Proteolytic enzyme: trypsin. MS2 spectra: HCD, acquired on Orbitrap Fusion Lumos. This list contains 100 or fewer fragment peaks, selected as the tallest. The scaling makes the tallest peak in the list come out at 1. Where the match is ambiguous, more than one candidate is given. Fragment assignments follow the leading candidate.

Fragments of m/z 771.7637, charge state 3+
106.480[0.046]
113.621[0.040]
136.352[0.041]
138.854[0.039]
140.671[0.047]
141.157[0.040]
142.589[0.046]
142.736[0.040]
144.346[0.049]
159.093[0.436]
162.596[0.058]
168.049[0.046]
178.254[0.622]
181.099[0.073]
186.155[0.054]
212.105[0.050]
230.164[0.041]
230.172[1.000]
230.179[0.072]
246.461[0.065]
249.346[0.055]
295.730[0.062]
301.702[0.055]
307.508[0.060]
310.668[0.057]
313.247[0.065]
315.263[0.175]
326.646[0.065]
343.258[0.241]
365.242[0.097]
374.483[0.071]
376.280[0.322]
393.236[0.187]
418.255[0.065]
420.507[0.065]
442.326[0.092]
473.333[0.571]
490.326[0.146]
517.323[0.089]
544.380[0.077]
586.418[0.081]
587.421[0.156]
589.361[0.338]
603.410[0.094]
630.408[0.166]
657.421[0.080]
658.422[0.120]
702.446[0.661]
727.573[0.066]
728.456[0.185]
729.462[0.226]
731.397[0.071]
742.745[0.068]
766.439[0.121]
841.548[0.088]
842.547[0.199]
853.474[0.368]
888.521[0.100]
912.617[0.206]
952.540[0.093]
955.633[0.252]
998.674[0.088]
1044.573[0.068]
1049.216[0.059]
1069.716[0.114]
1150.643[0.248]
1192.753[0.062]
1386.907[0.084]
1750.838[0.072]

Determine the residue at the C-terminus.
That is lysine (K).

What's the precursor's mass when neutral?
2312.269 Da, i.e. (m/z − 1.00728) × 3.

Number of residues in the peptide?
Residues: 16.

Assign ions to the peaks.
376.28 y_1 +K[TMT6plex], 490.33 y_2 +N, 603.41 y_3 +L, 766.44 y_4 +M[Dioxidation], 853.47 y_5 +S, 952.54 y_6 +V, 1150.64 y_8 +PT, 393.24 b_1 +[TMT6plex]-Y, 589.36 b_3 +PV, 702.45 b_4 +I, 888.52 b_5 +W, 1044.57 b_7-18, 365.24 a_1, 159.09 Imm-W, 230.17 whole tag

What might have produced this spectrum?
[TMT6plex]-YPVIWSSTPTVSM[Dioxidation]LNK[TMT6plex]
Probability correct: 90%